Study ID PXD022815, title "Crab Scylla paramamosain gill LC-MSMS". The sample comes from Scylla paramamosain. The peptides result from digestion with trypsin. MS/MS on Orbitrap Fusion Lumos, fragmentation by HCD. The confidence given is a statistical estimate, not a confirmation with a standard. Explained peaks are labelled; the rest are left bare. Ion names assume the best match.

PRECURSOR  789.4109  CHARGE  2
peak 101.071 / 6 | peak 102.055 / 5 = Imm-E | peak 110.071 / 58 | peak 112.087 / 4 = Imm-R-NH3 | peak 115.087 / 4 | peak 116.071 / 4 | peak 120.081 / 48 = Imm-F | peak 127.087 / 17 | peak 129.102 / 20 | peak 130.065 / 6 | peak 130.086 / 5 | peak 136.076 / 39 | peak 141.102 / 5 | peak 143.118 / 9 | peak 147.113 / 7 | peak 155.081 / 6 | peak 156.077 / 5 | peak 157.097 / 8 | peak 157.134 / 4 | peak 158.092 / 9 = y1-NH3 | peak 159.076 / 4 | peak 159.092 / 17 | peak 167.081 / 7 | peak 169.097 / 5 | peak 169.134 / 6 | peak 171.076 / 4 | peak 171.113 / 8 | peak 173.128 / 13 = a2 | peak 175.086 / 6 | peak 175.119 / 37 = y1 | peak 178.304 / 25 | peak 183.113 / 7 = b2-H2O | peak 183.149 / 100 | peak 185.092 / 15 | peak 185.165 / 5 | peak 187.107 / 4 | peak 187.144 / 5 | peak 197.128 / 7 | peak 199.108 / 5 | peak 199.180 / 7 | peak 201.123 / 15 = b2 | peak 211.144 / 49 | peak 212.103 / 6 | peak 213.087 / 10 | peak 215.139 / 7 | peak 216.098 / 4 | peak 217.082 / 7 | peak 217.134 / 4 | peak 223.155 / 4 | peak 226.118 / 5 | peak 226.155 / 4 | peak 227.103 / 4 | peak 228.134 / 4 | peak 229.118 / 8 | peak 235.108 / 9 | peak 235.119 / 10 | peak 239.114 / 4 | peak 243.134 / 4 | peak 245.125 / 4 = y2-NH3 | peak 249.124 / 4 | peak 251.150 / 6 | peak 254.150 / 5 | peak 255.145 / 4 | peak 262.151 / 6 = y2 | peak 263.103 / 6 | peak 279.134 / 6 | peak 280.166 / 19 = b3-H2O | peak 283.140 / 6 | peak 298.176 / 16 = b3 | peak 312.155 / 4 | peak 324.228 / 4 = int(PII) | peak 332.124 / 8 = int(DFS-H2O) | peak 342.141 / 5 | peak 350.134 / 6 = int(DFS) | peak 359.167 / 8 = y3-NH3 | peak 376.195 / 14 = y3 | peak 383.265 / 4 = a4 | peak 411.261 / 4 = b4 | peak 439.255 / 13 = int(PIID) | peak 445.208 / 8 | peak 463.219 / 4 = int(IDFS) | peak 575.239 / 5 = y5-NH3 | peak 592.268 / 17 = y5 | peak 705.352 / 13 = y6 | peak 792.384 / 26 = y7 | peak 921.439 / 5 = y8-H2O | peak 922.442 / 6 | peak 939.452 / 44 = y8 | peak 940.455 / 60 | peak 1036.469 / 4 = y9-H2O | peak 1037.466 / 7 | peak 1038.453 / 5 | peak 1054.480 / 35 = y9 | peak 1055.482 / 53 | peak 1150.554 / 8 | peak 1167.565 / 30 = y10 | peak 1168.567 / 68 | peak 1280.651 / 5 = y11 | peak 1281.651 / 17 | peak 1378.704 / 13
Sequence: ISPIIDFSISENSR [0.99]
Modifications: none
Elemental formula: C69H112N18O24
Bond coverage: 11 of 13
From protein: Ig-like domain-containing protein (O3P69_007661, A0AAW0UZC0)
Protein positions: 1271-1284
Measured neutral mass: 1576.807 Da
Order not fixed by the main ion series: I1-S2, S10-E11